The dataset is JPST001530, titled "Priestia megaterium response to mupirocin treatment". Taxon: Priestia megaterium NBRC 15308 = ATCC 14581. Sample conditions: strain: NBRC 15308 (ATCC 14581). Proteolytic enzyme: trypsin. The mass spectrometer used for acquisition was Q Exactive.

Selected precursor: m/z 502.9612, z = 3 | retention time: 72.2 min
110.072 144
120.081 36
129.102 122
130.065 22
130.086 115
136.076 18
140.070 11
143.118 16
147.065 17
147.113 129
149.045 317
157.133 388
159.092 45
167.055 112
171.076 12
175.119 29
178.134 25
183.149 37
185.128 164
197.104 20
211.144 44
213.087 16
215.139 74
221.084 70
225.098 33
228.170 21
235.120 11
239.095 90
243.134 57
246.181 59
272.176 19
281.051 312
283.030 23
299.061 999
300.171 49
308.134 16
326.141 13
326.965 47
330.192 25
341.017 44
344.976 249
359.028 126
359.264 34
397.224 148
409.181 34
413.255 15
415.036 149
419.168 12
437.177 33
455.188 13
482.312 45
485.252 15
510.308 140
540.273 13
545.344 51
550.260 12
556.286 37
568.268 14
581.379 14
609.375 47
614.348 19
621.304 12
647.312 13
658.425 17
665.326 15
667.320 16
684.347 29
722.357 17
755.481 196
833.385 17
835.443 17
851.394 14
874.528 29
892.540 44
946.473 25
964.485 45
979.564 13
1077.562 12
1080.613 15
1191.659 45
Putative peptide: LAIETSHPLWLVK
ID confidence: secure
Chemical formula: C72H115N17O18; Cleavages seen: 10 of 12; Organism: Priestia megaterium; Order not shown by the fragments: L1-A2, I3-E4
Peak labels: y1 = 147.113; y2 = 246.181; y3 = 359.264; y4 = 545.344; y5 = 658.425; y6 = 755.481; y7 = 892.540; y8 = 979.564; y9 = 1080.613; b2 = 185.128; y1-H2O = 129.102; y1-NH3 = 130.086; y2-H2O = 228.170; y10-H2O = 1191.659; a2 = 157.133; int(PLW) = 397.224; int(LWL) = 413.255; int(ETSH) = 455.188; int(PLWL) = 510.308; int(PLWLV) = 609.375; imm H = 110.072; imm W = 159.092
Probable co-eluting peptide: GIKVDTPLQAYFR [z=3] - y1 = 175.119; y3 = 485.252; y4 = 556.286; b6 = 614.348; y5 = 684.347